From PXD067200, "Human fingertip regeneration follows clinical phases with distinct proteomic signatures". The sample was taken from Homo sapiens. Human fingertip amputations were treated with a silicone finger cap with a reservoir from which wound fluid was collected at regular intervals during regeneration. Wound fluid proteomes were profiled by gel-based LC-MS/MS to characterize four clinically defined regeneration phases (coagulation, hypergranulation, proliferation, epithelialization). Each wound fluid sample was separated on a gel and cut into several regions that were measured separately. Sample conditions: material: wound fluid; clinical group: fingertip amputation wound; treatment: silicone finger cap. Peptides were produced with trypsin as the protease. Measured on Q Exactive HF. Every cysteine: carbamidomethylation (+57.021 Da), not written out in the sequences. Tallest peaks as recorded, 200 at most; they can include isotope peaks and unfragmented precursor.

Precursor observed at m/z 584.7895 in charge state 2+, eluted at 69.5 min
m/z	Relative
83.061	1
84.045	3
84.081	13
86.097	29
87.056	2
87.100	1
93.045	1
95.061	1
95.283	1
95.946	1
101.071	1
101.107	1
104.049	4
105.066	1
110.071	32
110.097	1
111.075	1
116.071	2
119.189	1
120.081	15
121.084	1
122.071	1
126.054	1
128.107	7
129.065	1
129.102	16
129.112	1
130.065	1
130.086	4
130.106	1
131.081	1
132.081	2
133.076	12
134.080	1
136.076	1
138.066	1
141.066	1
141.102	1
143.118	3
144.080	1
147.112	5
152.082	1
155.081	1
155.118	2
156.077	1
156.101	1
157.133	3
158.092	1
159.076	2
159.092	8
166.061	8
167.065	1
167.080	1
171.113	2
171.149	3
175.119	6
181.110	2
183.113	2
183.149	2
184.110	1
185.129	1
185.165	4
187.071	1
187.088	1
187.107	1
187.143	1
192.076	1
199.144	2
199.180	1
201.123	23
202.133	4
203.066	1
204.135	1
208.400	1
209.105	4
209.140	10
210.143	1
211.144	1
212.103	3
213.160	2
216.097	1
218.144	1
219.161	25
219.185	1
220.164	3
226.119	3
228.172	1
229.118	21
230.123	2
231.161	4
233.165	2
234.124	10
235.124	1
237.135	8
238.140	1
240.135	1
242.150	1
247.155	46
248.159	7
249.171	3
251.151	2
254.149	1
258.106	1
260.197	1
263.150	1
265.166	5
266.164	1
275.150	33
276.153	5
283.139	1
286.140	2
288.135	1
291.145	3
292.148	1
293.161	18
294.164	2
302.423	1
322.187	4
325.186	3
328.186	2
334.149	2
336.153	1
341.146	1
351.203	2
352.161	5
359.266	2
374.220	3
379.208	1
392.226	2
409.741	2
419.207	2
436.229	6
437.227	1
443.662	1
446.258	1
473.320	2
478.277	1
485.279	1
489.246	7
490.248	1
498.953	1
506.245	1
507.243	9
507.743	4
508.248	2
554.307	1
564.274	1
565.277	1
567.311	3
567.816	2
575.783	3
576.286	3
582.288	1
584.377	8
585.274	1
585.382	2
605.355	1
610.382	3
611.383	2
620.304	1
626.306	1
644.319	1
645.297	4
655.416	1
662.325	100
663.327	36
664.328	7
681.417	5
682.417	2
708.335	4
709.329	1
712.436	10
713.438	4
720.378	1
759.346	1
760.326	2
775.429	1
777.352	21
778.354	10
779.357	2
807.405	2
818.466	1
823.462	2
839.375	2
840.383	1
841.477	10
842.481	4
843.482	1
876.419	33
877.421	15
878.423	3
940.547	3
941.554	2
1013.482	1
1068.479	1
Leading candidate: (ac)-LHVDPENFR
Confidence: fairly high
Elemental formula: C52H77N15O16; Calculated monoisotopic mass: 1167.5673 Da; Error: -2.4 ppm; Matched intensity: 52%; Bond coverage: 8 of 8; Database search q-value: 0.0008; Stretches of unproven order: none
Marked peaks: 84.05 = imm. E-H2O; 86.10 = imm. L/I; 87.06 = imm. N; 87.10 = imm. L/I 13C; 110.07 = imm. H; 111.08 = imm. H 13C; 120.08 = imm. F; 121.08 = imm. F 13C; 128.11 = a1+; 129.11 = imm. R; 156.10 = b1+; 158.09 = y1-NH3+; 175.12 = y1+; 209.14 = internal HV-CO; 210.14 = internal HV-CO 13C; 237.14 = internal HV; 238.14 = internal HV 13C; 265.17 = a2+; 275.15 = b2-H2O+; 276.15 = b2-H2O+ 13C; 283.14 = y4++; 293.16 = b2+; 294.16 = b2+ 13C; 322.19 = y2+; 341.15 = internal PEN; 352.16 = internal HVD; 374.22 = b3-H2O+; 392.23 = b3+; 419.21 = y3-NH3+; 436.23 = y3+; 489.25 = b4-H2O+; 490.25 = b4-H2O+ 13C; 507.24 = y8++; 507.74 = y8++ 13C; 508.25 = y8++ 13C2; 575.78 = p-H2O++; 576.29 = p-H2O++ 13C; 644.32 = y5-H2O+; 645.30 = y5-NH3+; 662.33 = y5+; 663.33 = y5+ 13C; 664.33 = y5+ 13C2; 759.35 = y6-H2O+; 760.33 = y6-NH3+; 777.35 = y6+; 778.35 = y6+ 13C; 779.36 = y6+ 13C2; 876.42 = y7+; 877.42 = y7+ 13C; 878.42 = y7+ 13C2; 1013.48 = y8+